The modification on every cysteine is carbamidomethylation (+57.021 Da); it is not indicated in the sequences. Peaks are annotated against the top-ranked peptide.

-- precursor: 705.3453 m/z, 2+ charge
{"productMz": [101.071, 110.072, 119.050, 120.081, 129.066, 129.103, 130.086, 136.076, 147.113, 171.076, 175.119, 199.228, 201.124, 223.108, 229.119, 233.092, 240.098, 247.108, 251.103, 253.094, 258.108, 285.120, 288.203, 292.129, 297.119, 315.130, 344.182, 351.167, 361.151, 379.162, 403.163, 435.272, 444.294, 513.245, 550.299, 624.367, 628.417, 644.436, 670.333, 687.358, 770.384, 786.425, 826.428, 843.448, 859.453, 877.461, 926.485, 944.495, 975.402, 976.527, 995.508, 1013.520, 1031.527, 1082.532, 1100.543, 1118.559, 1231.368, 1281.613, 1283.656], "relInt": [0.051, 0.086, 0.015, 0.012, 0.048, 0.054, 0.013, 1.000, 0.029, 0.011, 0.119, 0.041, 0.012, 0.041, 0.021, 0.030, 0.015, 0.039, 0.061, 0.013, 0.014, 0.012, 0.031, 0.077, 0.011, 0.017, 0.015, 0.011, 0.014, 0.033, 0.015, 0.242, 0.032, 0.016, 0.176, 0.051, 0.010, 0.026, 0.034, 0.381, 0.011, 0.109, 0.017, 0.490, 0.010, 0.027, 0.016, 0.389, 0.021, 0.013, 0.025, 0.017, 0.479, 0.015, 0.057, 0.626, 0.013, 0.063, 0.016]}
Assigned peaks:
m/z 175.119: y1
m/z 288.203: y2
m/z 435.272: y3
m/z 550.299: y4
m/z 687.358: y5
m/z 786.425: y6
m/z 843.448: y7
m/z 944.495: y8
m/z 1031.527: y9
m/z 1118.559: y10
m/z 1281.613: y11
m/z 129.066: b2
m/z 292.129: b3
m/z 379.162: b4
m/z 670.333: y5-NH3
m/z 826.428: y7-NH3
m/z 926.485: y8-H2O
m/z 1013.520: y9-H2O
m/z 1100.543: y10-H2O
m/z 361.151: b4-H2O
m/z 101.071: a2
m/z 351.167: a4
m/z 223.108: int. YS-CO
m/z 233.092: int. YS-H2O
m/z 251.103: int. YS
m/z 253.094: int. HD
m/z 513.245: int. HDFL
m/z 110.072: immonium H
m/z 120.081: immonium F
m/z 136.076: immonium Y
Putative peptide: GAYSSTGVHDFLR
Estimated confidence: 99%
Mods: none
Theoretical neutral mass: 1408.6735 Da
Bond coverage: 11 of 12
Protein match: protein disulfide-isomerase (A0A3Q0KSZ2)
Position in protein: 359-371
Measured neutral mass: 1408.676 Da

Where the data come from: Biological source: Schistosoma mansoni. Experimental condition: material: esophageal fragment; time: adult, 45 days after mouse infection. Digested with trypsin.